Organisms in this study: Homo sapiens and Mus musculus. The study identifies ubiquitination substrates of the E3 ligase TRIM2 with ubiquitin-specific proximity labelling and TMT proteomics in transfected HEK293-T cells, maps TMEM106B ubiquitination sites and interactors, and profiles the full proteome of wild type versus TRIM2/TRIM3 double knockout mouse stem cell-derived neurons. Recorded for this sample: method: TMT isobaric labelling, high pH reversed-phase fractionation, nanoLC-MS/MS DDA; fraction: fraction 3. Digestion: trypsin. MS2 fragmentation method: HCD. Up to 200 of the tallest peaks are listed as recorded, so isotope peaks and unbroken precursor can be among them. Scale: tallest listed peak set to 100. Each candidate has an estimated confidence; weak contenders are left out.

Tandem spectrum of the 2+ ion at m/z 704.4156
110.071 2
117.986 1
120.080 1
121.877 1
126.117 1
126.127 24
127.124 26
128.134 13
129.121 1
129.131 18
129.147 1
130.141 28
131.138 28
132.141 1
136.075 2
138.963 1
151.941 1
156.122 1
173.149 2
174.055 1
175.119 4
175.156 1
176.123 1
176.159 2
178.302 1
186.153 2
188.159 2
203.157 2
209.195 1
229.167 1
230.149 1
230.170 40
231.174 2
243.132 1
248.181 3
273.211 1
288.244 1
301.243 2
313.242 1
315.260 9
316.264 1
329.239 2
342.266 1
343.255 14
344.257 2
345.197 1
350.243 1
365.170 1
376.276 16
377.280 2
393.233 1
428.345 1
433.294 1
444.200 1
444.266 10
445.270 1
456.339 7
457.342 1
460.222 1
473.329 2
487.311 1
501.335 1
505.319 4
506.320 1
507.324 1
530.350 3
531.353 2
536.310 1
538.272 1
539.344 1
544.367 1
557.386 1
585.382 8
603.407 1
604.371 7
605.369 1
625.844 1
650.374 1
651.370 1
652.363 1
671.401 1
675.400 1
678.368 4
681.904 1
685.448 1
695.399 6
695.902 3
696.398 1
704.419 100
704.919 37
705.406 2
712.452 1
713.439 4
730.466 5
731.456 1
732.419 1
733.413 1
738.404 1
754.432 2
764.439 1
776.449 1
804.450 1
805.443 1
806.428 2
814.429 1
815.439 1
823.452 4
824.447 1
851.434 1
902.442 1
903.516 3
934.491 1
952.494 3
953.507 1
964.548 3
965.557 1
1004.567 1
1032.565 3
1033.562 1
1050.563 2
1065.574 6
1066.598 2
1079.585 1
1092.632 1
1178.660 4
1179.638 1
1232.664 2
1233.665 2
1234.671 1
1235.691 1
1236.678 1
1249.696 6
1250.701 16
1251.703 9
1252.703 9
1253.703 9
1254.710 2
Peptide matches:
1. [TMT6plex]-LLEQW[Trp->Kynurenin]EK[TMT6plex] (good)
Formula: C59[13C]8H108N12[15N]2O18; Theoretical neutral mass: 1406.8175 Da; Backbone bonds with an ion: 6 of 6; Measured neutral mass: 1406.817 Da
Ions assigned: 126.12 reporter, 126.13 reporter, 127.12 reporter, 128.13 reporter, 129.13 reporter, 130.14 reporter, 131.14 reporter, 132.14 reporter isotope, 230.17 cleaved tag, 231.17 cleaved tag isotope, 315.26 a1, 316.26 a1 isotope, 343.26 b1, 344.26 b1 isotope, 376.28 y1, 377.28 y1 isotope, 428.35 a2, 456.34 b2, 457.34 b2 isotope, 487.31 y2-H2O, 505.32 y2, 506.32 y2 isotope, 557.39 a3, 585.38 b3, 678.37 y3-NH3, 685.45 a4, 695.40 y3, 696.40 y3 isotope, 704.42 precursor++, 704.92 precursor++ isotope, 713.44 b4, 805.44 y4-H2O, 806.43 y4-NH3, 823.45 y4, 903.52 b5, 934.49 y5-H2O, 952.49 y5, 1004.57 a6, 1032.57 b6, 1033.56 b6 isotope, 1065.57 y6